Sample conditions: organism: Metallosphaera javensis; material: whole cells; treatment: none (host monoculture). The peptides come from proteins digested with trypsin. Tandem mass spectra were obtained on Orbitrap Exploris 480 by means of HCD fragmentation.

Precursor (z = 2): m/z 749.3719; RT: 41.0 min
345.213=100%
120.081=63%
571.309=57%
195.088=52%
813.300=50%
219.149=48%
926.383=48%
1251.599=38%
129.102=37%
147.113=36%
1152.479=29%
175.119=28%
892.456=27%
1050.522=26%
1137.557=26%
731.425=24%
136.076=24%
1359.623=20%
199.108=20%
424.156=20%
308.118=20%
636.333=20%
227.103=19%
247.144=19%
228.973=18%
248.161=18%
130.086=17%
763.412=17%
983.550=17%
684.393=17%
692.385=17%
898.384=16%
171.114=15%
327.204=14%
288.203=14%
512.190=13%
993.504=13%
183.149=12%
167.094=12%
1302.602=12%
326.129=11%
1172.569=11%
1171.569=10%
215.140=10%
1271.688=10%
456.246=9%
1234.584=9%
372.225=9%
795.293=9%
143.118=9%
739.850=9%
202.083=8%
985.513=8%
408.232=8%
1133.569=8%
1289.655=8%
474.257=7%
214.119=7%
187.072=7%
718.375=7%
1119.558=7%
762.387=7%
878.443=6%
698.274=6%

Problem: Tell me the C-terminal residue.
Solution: The residue is arginine (R).

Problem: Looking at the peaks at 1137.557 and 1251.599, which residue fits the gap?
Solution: Delta = 114.042; match: asparagine (N) (residue mass 114.043).

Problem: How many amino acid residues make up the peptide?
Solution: Length: 14 residues.

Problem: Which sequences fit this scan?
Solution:
1. FVNSGTEATMTALR	near certain, 99%

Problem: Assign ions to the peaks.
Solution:
y1 +R 175.12
y2 +L 288.20
y7 763.41
y8 +E 892.46
y9 +T 993.50
y10 +G 1050.52
y11 +S 1137.56
y12 +N 1251.60
b2 +FV 247.14
y12-NH3 1234.58
a2 219.15
imm. F 120.08

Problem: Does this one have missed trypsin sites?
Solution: Missed sites: 0.

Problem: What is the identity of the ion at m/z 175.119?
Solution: For m/z 175.119, the assignment is y1: the last residue (R), charge 1+.

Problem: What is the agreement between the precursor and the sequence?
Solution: The calculated value is m/z 749.3719, and the resulting error is -0.1 ppm.